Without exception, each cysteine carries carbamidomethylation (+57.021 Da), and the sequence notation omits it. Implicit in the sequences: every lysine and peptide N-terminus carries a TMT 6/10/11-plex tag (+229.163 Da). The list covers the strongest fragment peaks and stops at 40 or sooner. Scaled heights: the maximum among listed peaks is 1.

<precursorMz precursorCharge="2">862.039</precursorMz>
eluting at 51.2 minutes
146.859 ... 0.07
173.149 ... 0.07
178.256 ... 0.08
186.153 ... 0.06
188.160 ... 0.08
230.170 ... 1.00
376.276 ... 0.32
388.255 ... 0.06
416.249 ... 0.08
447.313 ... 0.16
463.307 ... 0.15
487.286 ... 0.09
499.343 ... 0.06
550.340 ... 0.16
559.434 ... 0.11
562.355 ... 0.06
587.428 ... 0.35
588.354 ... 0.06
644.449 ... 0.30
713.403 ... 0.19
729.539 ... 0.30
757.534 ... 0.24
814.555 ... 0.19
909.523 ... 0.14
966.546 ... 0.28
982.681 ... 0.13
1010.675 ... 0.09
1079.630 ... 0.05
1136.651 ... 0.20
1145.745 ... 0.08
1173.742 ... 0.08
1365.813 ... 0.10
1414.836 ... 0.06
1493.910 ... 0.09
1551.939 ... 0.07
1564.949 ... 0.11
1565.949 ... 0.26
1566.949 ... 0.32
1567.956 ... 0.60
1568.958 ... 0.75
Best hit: KGIGPVYSSK
Match probability: 99%
PTMs: only the fixed ones; Chemical formula: C71[13C]12H138N15[15N]3O20; Calculated monoisotopic mass: 1722.0648 Da; Backbone bonds with an ion: 8 of 9; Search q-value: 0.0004; Observed mass: 1722.063 Da
Annotated peaks: {"intact tag": 230.170, "b1": 587.428, "y1": 376.276, "b2": 644.449, "a3": 729.539, "y7": 966.546, "b3": 757.534, "y9": 1136.651, "y4": 713.403, "b4": 814.555, "y3": 550.340, "y2": 463.307, "y6": 909.523, "a6": 982.681, "a1": 559.434, "b6": 1010.675, "a7": 1145.745, "b7": 1173.742, "y8": 1079.630}

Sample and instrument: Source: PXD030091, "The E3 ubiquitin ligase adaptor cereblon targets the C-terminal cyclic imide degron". The study covers Homo sapiens and Bos taurus. The study maps C-terminal cyclic imide post-translational modifications in proteins and tests whether the E3 ligase adaptor cereblon recognises them as degrons. Proteomes of tissues (red blood cells, bovine lens) and human cell lines were profiled by TMT-labelled quantitative proteomics to see how cereblon regulates these modifications globally. Recorded for this sample: strain: MM.1S; material: cells. Proteolytic enzyme: trypsin. Mass spectrometer: Orbitrap Fusion Lumos. Fragmentation method: HCD.